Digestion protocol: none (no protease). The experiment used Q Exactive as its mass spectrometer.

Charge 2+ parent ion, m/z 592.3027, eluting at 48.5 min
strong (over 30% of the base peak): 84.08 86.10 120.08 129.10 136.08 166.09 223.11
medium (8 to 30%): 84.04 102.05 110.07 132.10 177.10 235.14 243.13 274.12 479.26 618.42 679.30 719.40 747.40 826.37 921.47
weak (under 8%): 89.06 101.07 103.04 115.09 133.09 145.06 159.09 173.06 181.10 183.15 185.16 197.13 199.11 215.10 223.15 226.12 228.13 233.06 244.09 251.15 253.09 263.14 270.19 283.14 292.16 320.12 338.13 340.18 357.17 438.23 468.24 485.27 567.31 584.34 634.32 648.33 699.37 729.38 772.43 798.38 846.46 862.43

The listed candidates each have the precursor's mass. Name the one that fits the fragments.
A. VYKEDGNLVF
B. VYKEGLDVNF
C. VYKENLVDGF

The answer is C. Matching b and y ions: 3 for A, 3 for B and 8 for C.

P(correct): 99%
Assignments: y1+ = 166.09 | y2+ = 223.11 | y3+ = 338.13 | y8+ = 921.47 | b2+ = 263.14 | b5+ = 634.32 | b6+ = 747.40 | b7+ = 846.46 | y3-H2O+ = 320.12 | a2+ = 235.14 | a6+ = 719.40 | int. DG-CO = 145.06 | int. DG = 173.06 | int. VD = 215.10 | int. NL = 228.13 | int. EN = 244.09 | int. YK = 292.16 | int. ENL = 357.17 | int. KENL = 485.27 | imm(E-H2O) = 84.04 | imm(K-NH3) = 84.08 | imm(L/I) = 86.10 | imm(E) = 102.05 | imm(F) = 120.08 | imm(Y) = 136.08